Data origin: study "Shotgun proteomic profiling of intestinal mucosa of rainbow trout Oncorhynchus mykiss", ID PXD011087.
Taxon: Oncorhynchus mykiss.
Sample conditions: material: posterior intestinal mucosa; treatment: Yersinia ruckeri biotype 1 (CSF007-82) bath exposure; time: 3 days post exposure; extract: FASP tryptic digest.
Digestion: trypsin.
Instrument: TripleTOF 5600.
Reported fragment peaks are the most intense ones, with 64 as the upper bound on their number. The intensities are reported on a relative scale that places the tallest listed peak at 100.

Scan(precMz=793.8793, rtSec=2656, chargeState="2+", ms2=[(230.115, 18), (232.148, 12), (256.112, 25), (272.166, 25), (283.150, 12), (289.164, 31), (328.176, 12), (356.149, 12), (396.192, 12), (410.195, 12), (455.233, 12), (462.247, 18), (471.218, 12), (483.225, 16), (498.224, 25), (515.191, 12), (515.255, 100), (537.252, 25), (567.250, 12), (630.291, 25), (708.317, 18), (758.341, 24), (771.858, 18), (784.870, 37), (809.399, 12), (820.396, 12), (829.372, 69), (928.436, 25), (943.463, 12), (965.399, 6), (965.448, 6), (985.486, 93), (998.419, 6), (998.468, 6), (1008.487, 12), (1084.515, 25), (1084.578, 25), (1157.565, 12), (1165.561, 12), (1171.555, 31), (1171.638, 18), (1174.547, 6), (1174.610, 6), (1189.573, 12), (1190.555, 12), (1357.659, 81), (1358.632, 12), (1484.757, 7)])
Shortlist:
1. TQWSVGVAQDPENR, probability 0.99
Modifications: none | Molecular formula: C67H103N21O24 | Monoisotopic mass: 1585.7485 Da | Precursor error: -2.8 ppm | Intensity explained: 53% | From protein: Uncharacterized protein (GSONMT00022183001, A0A060X8I5) | Measured neutral mass: 1585.744 Da
Peak labels: {"y2": 289.164, "y4": 515.255, "y5": 630.291, "y6": 758.341, "y7": 829.372, "y8": 928.436, "y9": 985.486, "y11": 1171.555, "y12": 1357.659, "b2": 230.115, "y4-NH3": 498.224, "parent-H2O++": 784.870}